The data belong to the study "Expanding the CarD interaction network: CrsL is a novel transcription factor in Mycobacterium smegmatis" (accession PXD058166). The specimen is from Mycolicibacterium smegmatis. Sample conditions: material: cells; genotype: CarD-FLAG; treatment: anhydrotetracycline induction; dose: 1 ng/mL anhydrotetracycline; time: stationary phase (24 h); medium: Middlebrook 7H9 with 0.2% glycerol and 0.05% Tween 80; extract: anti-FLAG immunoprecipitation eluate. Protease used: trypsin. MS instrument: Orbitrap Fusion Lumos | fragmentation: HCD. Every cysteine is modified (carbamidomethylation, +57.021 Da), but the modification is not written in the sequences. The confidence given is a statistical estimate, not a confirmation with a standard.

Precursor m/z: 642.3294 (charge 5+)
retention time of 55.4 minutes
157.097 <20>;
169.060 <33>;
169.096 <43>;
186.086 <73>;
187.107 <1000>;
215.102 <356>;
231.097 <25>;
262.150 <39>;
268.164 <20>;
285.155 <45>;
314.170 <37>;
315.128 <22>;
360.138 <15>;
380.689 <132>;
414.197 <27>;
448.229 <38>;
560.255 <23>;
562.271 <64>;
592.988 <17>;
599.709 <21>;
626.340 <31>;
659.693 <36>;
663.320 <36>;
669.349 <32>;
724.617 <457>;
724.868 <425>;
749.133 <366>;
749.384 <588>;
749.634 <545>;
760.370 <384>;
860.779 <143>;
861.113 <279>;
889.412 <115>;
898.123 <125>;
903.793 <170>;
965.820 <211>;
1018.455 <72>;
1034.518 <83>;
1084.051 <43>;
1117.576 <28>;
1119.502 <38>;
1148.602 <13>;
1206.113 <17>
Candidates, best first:
- DVVGQEGLDKVFQVLRAPHTEEPTNWSR (confidence 0.99)
Modified residues: none
Formula: C141H219N41O45
Calculated mass: 3206.6109 Da
Intensity explained: 62%
Bonds covered: 14 of 27
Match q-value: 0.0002
From protein: RNA polymerase-binding transcription factor CarD (carD, A0R561)
Location: 60-87
Fragment matches:
- int(VG), 157.097
- int(AP), 169.096
- int(GQ), 186.086
- a2, 187.107
- b2, 215.102
- int(TE), 231.097
- y2, 262.150
- int(VGQ), 285.155
- b3, 314.170
- int(GQE), 315.128
- int(TEE), 360.138
- y6^2, 380.689
- int(VGQE), 414.197
- y3, 448.229
- y9^2, 560.255
- y4, 562.271
- y5, 663.320
- b14-NH3^2, 749.384
- y6, 760.370
- y22^3, 860.779
- y22^3+i, 861.113
- y7, 889.412
- y23^3, 903.793
- y8, 1018.455
- y17^2, 1034.518
- y18^2, 1084.051
- y9, 1119.502